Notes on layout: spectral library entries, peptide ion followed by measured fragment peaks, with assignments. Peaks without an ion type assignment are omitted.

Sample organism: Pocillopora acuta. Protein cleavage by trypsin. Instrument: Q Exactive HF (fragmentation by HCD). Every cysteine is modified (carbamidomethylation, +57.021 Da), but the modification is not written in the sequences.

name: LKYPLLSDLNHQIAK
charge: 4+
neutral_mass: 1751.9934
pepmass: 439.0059
mz: [129.102, 130.087, 136.076, 147.113, 200.140, 201.123, 218.150, 242.186, 316.151, 389.220, 405.251, 412.244, 442.264, 459.294, 469.758, 485.274, 493.255, 502.302, 504.762, 513.273, 569.814, 596.354, 598.361, 615.393, 710.395, 938.504, 1025.530]
intensity: [100, 33, 35, 52, 14, 20, 27, 15, 10, 13, 24, 19, 10, 11, 26, 9, 9, 35, 9, 58, 23, 18, 10, 27, 25, 9, 10]
label: ["y1-H2O", "y1-NH3", "imm(Y)", "y1", "y2-H2O", "y2-NH3", "y2", "b2", "internal-LSD", "internal-KYP", "b3", "y7 2+", "y4-NH3", "y4", "y8 2+", "b4-NH3", "internal-LNHQ", "b4", "y9-NH3 2+", "y9 2+", "y10 2+", "y5", "b5-NH3", "b5", "y6", "y8", "y9"]
P(correct): 0.99

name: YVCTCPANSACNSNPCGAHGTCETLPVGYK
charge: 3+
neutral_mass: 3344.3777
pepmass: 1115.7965
mz: [235.143, 262.085, 263.138, 367.201, 404.105, 422.114, 423.168, 524.220, 563.319, 676.404, 684.254, 873.906, 974.446, 1111.468, 1146.999, 1190.503, 1224.577, 1247.523, 1283.039, 1322.564, 1323.060, 1331.574, 1411.588, 1462.120, 1489.694, 1533.647, 1542.146, 1746.802]
intensity: [35, 12, 25, 26, 14, 23, 39, 20, 100, 9, 13, 35, 14, 17, 12, 28, 26, 28, 18, 9, 32, 83, 20, 11, 15, 11, 11, 39]
label: ["a2", "internal-CT", "b2", "y3", "internal-CTC-H2O", "internal-CTC", "b3", "b4", "y5", "y6", "b5", "y16 2+", "y18 2+", "y20 2+", "y21 2+", "y22 2+", "y11", "y23 2+", "y24 2+", "y25-H2O 2+", "y25-NH3 2+", "y25 2+", "y26 2+", "y27 2+", "y14", "y28-NH3 2+", "y28 2+", "y16"]
P(correct): 0.99

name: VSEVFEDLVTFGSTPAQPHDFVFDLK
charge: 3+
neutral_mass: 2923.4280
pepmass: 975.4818
mz: [201.123, 217.082, 229.118, 260.197, 263.105, 277.117, 297.156, 298.139, 316.150, 358.161, 387.226, 392.144, 415.219, 522.294, 707.371, 768.440, 806.346, 829.912, 883.460, 891.448, 901.439, 903.463, 919.435, 953.977, 954.471, 1003.512, 1117.568, 1228.604, 1413.719, 1514.776, 1658.815, 1906.968]
intensity: [14, 10, 11, 32, 11, 13, 18, 49, 44, 10, 11, 19, 17, 11, 31, 11, 10, 13, 13, 10, 10, 21, 14, 18, 24, 12, 100, 11, 82, 11, 21, 12]
label: ["internal-VT", "internal-SE", "internal-EV", "y2", "internal-DF", "internal-FE", "internal-PAQ", "b3-H2O", "b3", "internal-EDL", "a4", "internal-FED", "b4", "y4", "y12 2+", "y6", "b7", "y15 2+", "y7", "a8", "b8-H2O", "y16 2+", "b8", "y17 2+", "y17 2+ M+1", "y18 2+", "y9", "y10-NH3", "y12", "y13", "y15", "y17"]
P(correct): 0.99